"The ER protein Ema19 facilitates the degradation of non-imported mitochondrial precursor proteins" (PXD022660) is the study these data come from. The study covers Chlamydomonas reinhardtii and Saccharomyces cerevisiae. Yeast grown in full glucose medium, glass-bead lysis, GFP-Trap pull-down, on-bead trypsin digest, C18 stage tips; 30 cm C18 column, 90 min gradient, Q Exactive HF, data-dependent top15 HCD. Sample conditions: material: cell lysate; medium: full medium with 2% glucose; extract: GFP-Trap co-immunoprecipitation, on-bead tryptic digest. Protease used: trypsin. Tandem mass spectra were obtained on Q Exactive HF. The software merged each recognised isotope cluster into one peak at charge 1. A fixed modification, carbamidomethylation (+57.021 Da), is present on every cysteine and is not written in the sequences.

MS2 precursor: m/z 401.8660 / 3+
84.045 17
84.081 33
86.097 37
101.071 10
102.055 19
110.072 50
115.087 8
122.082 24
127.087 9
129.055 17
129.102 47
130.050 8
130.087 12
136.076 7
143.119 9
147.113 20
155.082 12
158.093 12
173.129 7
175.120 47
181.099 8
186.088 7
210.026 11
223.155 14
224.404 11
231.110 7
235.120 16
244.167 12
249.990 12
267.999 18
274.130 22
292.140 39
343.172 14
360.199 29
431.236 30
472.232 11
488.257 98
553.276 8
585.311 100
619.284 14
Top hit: GPHPTEPGANAR, 0.99
Chemical formula: C50H78N18O17
Intensity explained: 62%
Cleavages seen: 7 of 11
Species: Saccharomyces cerevisiae
Peak labels:
  84.045 imm(E-H2O)
  102.055 imm(E)
  110.072 imm(H)
  127.087 a2
  155.082 b2
  158.093 y1-NH3
  175.120 y1
  186.088 int. AN
  235.120 int. PH
  274.130 b3-H2O
  292.140 b3
  343.172 y3-NH3
  360.199 y3
  431.236 y4
  472.232 b5-H2O
  488.257 y5
  585.311 y6
  619.284 b6